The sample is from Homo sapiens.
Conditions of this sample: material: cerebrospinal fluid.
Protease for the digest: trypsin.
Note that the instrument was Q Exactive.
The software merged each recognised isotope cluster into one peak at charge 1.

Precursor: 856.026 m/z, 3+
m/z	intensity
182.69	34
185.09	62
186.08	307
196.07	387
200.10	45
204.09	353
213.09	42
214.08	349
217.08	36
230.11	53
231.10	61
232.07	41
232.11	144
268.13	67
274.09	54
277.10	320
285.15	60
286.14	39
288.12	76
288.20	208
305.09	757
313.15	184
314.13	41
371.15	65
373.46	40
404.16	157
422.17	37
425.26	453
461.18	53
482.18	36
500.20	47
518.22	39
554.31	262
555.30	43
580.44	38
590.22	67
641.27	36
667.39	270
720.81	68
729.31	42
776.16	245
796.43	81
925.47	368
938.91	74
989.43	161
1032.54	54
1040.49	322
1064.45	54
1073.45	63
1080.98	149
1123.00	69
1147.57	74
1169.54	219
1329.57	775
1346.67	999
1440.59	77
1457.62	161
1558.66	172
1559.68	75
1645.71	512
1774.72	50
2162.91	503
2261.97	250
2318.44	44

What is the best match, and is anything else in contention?
(cam)-SC(cam)VGETTESTQC(cam)EDEELEHLR, probability 90%

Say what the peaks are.
213.09,int ET-H2O
217.08,int ES
230.11,int TQ
231.10,int ET
268.13,int VGE-H2O
277.10,a2
286.14,int VGE
288.12,int GET
288.20,y2
305.09,b2
404.16,b3
425.26,y3
461.18,b4
554.31,y4
590.22,b5
667.39,y5
720.81,y11-NH3^2
729.31,y11^2
796.43,y6
925.47,y7
1040.49,y8
1073.45,y18-NH3^2
1169.54,y9
1329.57,y10
1440.59,y11-NH3
1457.62,y11
1558.66,y12
1645.71,y13
1774.72,y14
2162.91,y18
2261.97,y19

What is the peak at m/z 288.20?
m/z 288.20 is due to y2, that is, the last 2 residues (LR), charge 1+.

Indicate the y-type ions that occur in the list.
y2, y3, y4, y5, y6, y7, y8, y9, y10, y11, y12, y13, y14, y18 and y19.

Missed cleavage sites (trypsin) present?
No missed sites.

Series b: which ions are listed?
b2, b3, b4 and b5.